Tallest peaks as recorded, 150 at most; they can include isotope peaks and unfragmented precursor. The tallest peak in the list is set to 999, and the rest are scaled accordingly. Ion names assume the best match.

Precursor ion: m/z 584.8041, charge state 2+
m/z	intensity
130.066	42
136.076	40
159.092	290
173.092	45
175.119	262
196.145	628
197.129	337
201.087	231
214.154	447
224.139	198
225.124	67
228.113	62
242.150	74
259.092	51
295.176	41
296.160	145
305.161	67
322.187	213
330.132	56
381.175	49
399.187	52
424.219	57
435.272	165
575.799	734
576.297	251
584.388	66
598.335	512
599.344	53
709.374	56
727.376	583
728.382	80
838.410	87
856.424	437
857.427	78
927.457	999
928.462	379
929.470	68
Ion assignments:
y7	927.457
prec-H2O++	575.799
y5	727.376
y4	598.335
a2	214.154
y6	856.424
y7 isotope	928.462
y1	175.119
prec-H2O++ isotope	576.297
AE internal	201.087
y2	322.187
b2-H2O	224.139
y3	435.272
b3-NH3	296.160
y6-H2O	838.410
y5 isotope	728.382
y6 isotope	857.427
b2	242.150
y7 2nd isotope	929.470
b2-NH3	225.124
y2-NH3	305.161
b4-H2O	424.219
y5-H2O	709.374
AEE internal	330.132
y4 isotope	599.344
EE internal	259.092
AE-CO internal	173.092
b3-H2O	295.176
imm(Y)	136.076
Proposed peptide: QLAEEYLFR
Reliability: 0.99
Next best: none
Mass error: +1.0 ppm | Matched intensity: 81% | Backbone bonds with an ion: 7 of 8 | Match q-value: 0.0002 | Precursor neutral mass: 1167.594 Da

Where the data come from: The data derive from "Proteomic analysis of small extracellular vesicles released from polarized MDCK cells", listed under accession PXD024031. This one is from Canis lupus familiaris. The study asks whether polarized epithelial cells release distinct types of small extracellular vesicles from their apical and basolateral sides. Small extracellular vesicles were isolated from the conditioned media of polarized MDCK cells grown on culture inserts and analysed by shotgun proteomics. Sample conditions: strain: MDCK; material: small extracellular vesicles (100,000 g pellet) from conditioned medium; medium: culture medium without fetal bovine serum. The digest was prepared with trypsin. Instrument = Q Exactive.